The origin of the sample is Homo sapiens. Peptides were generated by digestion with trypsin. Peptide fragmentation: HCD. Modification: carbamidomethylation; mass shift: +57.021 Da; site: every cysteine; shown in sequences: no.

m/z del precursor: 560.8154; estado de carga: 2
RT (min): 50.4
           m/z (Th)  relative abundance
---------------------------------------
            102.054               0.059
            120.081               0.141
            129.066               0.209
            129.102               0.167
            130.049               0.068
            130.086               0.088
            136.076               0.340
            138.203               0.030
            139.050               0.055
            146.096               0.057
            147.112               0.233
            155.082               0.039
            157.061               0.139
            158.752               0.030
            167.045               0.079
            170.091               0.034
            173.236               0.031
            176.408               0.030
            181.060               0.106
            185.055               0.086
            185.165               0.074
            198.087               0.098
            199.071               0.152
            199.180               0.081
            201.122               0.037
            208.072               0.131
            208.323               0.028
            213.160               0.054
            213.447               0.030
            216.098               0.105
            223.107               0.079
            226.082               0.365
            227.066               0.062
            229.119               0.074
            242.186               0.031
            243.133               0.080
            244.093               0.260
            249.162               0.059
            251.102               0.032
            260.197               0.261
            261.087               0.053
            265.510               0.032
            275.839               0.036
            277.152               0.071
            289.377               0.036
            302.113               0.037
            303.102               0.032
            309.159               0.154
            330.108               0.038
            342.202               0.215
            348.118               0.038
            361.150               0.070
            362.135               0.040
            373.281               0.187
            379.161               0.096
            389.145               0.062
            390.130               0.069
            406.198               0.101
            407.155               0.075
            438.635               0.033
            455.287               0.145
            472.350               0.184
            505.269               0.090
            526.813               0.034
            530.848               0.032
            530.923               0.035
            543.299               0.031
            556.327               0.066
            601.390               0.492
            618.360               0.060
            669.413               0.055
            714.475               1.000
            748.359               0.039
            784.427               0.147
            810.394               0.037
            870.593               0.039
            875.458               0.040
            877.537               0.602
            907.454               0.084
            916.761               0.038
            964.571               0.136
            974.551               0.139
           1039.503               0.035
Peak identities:
147.112  y1
260.197  y2
373.281  y3
472.350  y4
601.390  y5
714.475  y6
877.537  y7
964.571  y8
157.061  b1
244.093  b2
407.155  b3
748.359  b6
129.102  y1-H2O
130.086  y1-NH3
242.186  y2-H2O
226.082  b2-H2O
227.066  b2-NH3
389.145  b3-H2O
390.130  b3-NH3
129.066  a1
216.098  a2
379.161  a3
185.165  VL-CO internal
201.122  EV-CO internal
213.160  VL internal
223.107  SY-CO internal
229.119  EV internal
243.133  LE internal
249.162  YL-CO internal
251.102  SY internal
277.152  YL internal
342.202  LEV internal
406.198  YLE internal
455.287  LEVL internal
505.269  YLEV internal
102.054  imm. E
136.076  imm. Y
Proposed sequence: (+42.01)-NSYLEVLLK, high
Modified residues: acetylation on the N-terminus
Bond coverage: 8 of 8
From protein: Protein disulfide-isomerase A6 (PDIA6, Q15084)
Precursor neutral mass: 1119.616 Da
Residues whose order the peaks leave open: none